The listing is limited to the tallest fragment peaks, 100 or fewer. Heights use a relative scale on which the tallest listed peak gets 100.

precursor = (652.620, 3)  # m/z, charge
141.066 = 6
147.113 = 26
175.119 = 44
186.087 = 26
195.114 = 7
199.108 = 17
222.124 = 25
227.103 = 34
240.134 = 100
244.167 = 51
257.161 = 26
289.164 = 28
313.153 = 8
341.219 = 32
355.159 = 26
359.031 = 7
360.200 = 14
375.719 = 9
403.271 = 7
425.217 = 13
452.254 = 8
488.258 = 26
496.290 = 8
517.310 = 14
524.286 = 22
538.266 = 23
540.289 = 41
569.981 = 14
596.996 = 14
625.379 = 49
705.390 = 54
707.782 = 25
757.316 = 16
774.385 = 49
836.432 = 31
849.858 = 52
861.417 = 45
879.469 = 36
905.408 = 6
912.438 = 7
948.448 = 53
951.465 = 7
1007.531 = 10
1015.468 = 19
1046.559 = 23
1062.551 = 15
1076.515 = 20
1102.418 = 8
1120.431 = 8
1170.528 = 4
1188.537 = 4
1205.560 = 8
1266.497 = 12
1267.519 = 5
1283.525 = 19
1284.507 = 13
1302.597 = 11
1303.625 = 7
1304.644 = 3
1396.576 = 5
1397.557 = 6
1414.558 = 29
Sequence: EKGGAVM(+15.99)CE(-18.01)NCMTSNQKK
Assignment confidence: 0.80
Competing matches: EKGGAVMCE(-18.01)NCM(+15.99)TSNQKK (0.05)
From protein: Transcriptional repressor p66 alpha (Gatad2a, Q8CHY6)
Location: 429-446
Species: Mus musculus
Precursor neutral mass: 1954.838 Da
Ion assignments under the best match:
147.11,y1
403.27,y3
517.31,y4
705.39,y6
836.43,y7
1267.52,y11
1414.56,y12
707.78,y12++
757.32,y13++
849.86,y16++
1120.43,b11
240.13,b2-H2O
355.16,b4-NH3
425.22,b5-H2O
524.29,b6-H2O
1102.42,b11-H2O
186.09,int GGA

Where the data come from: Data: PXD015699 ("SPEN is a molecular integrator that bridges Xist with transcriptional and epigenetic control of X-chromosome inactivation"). The origin of the sample is Mus musculus. Proteolytic enzyme: trypsin. Data were collected with HCD fragmentation on Q Exactive HF-X.